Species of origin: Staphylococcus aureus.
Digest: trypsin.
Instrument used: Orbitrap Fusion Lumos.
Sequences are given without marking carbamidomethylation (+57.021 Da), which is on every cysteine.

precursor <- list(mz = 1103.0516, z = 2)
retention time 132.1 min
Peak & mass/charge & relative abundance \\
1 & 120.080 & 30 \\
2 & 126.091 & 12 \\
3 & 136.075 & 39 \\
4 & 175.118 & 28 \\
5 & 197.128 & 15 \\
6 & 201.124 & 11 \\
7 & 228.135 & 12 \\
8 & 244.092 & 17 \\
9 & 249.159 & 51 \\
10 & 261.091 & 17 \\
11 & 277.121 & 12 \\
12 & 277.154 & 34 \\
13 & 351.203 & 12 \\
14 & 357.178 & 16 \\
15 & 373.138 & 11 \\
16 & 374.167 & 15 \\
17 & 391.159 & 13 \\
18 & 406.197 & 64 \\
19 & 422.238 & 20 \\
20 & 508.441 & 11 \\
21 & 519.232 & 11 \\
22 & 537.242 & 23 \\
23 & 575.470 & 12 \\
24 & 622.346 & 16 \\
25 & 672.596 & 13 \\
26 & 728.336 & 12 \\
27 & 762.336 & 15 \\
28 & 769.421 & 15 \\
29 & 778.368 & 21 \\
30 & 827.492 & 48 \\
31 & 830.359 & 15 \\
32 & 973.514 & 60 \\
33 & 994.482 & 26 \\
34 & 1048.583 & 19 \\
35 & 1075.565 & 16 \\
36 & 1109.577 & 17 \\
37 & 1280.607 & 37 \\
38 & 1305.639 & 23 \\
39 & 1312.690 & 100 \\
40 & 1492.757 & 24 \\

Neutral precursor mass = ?
2204.089 Da, found by subtracting 1.00728 from the m/z and multiplying the difference by 2.

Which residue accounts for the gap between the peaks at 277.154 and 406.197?
Spacing 129.043 -> glutamate (E), residue mass 129.043.

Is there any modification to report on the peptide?
No modification to report.

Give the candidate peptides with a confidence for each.
1. YIEMIDQPIEGFFSIAGFK (confidence 99%)

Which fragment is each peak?
1312.690 (y12) | 406.197 (b3) | 973.514 (y9) | 249.159 (a2) | 136.075 (immonium Y) | 277.154 (b2) | 120.080 (immonium F) | 537.242 (b4) | 422.238 (y4) | 261.091 (int. EM) | 244.092 (int. DQ) | 357.178 (int. IDQ) | 622.346 (y6) | 769.421 (y7) | 351.203 (y3) | 519.232 (b4-H2O) | 201.124 (int. SI)

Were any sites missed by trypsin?
There are none.